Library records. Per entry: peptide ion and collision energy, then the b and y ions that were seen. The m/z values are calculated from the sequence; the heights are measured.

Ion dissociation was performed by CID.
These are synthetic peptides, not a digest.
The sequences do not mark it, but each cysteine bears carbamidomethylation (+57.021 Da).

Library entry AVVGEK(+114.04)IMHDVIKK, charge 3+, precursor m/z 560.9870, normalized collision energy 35
171.113/5 = b2
270.181/3 = b3
370.227/1 = y6²⁺
435.747/1 = y7²⁺
456.245/1 = b5
471.758/1 = b8²⁺
487.360/4 = y4
492.289/2 = y8²⁺
540.287/2 = b9²⁺
597.800/1 = b10²⁺
602.387/2 = y5
613.358/6 = y9²⁺
647.335/3 = b11²⁺
677.879/8 = y10²⁺
698.383/2 = b6
703.877/5 = b12²⁺
706.390/50 = y11²⁺
739.446/2 = y6
755.924/100 = y12²⁺
767.924/3 = b13²⁺
805.458/1 = y13²⁺

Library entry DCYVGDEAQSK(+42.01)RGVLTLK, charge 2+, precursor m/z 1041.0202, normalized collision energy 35
361.245/4 = y3
439.128/7 = b3
474.329/6 = y4
522.332/2 = y9²⁺
538.197/5 = b4
573.397/2 = y5
595.218/7 = b5
621.880/2 = y11²⁺
630.419/4 = y6
686.401/17 = y12²⁺
710.245/6 = b6
726.315/1 = b12²⁺
754.825/3 = b13²⁺
772.426/9 = y14²⁺
786.520/5 = y7
804.360/6 = b14²⁺
821.960/7 = y15²⁺
839.288/4 = b7
860.902/3 = b15²⁺
903.491/13 = y16²⁺
910.325/5 = b8
911.425/6 = b16²⁺
956.625/7 = y8
967.967/11 = b17²⁺
983.507/100 = y17²⁺
1043.657/1 = y9
1125.415/2 = b10
1171.716/13 = y10
1242.753/13 = y11
1371.795/22 = y12
1451.622/6 = b12
1486.822/5 = y13
1508.643/1 = b13
1543.844/16 = y14
1607.712/16 = b14
1642.912/3 = y15
1720.796/15 = b15
1805.976/1 = y16
1821.844/7 = b16
1934.928/7 = b17

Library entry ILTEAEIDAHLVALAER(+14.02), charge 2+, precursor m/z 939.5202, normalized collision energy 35
318.177/2 = y2
328.223/2 = b3
389.214/7 = y3
457.266/2 = b4
497.296/1 = y9²⁺
502.298/10 = y4
528.303/4 = b5
554.809/2 = y10²⁺
573.336/32 = y5
611.351/4 = y11²⁺
657.345/14 = b6
672.404/35 = y6
675.872/6 = y12²⁺
711.391/16 = y13²⁺
770.429/7 = b7
775.912/10 = y14²⁺
780.935/1 = b15²⁺
785.488/37 = y7
826.436/63 = y15²⁺
845.457/3 = b16²⁺
882.978/12 = y16²⁺
885.456/10 = b8
922.547/60 = y8
956.494/3 = b9
993.584/56 = y9
1093.552/19 = b10
1108.611/100 = y10
1206.636/28 = b11
1221.695/51 = y11
1305.705/32 = b12
1350.738/32 = y12
1376.742/14 = b13
1421.775/13 = y13
1489.826/12 = b14
1550.817/4 = y14
1560.863/4 = b15
1651.865/5 = y15
1689.906/9 = b16

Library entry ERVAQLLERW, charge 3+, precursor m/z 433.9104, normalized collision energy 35
205.097/13 = y1
228.632/2 = b4²⁺
286.151/1 = b2
292.661/13 = b5²⁺
302.166/34 = y4²⁺
349.203/38 = b6²⁺
358.708/18 = y5²⁺
361.198/8 = y2
405.745/47 = b7²⁺
422.737/9 = y6²⁺
456.257/5 = b4
470.267/5 = b8²⁺
490.241/100 = y3
548.317/17 = b9²⁺
584.315/18 = b5
585.841/8 = y9²⁺
603.325/58 = y4
697.399/19 = b6
716.409/17 = y5

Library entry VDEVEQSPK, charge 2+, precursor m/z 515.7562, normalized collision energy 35
215.103/36 = b2
244.166/11 = y2
331.198/36 = y3
344.145/35 = b3
408.709/8 = y7²⁺
443.214/33 = b4
459.256/29 = y4
466.222/8 = y8²⁺
572.256/11 = b5
588.299/100 = y5
687.367/55 = y6
700.315/17 = b6
787.347/7 = b7
816.410/87 = y7
884.400/1 = b8
931.437/23 = y8

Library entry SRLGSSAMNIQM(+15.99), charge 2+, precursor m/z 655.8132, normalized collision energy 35
244.140/8 = b2
294.112/37 = y2
294.659/6 = b6²⁺
357.224/7 = b3
395.697/2 = b8²⁺
407.196/19 = y3
414.246/4 = b4
452.719/6 = b9²⁺
501.278/11 = b5
509.261/15 = b10²⁺
521.239/24 = y4
573.290/22 = b11²⁺
588.310/11 = b6
612.297/4 = y11²⁺
723.316/6 = y6
790.388/48 = b8
810.348/10 = y7
897.380/4 = y8
904.431/34 = b9
954.402/6 = y9
1017.515/100 = b10
1067.486/9 = y10
1145.573/71 = b11

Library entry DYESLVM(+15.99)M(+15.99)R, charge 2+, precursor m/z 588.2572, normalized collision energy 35
279.098/23 = b2
322.154/12 = y2
408.140/22 = b3
449.212/25 = y7²⁺
469.190/71 = y3
495.172/12 = b4
530.744/4 = y8²⁺
568.258/100 = y4
608.256/23 = b5
681.342/22 = y5
707.325/34 = b6
768.374/64 = y6
854.360/9 = b7
897.417/23 = y7
1001.395/4 = b8

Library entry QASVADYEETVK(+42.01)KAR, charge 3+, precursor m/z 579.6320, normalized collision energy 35
200.103/1 = b2
246.156/2 = y2
322.216/1 = y5²⁺
372.740/5 = y6²⁺
374.251/2 = y3
437.261/6 = y7²⁺
501.783/4 = y8²⁺
544.357/5 = y4
583.314/7 = y9²⁺
640.828/32 = y10²⁺
643.425/1 = y5
676.346/100 = y11²⁺
725.880/10 = y12²⁺
744.473/2 = y6
746.370/1 = b13²⁺
769.396/43 = y13²⁺
804.915/4 = y14²⁺
873.515/2 = y7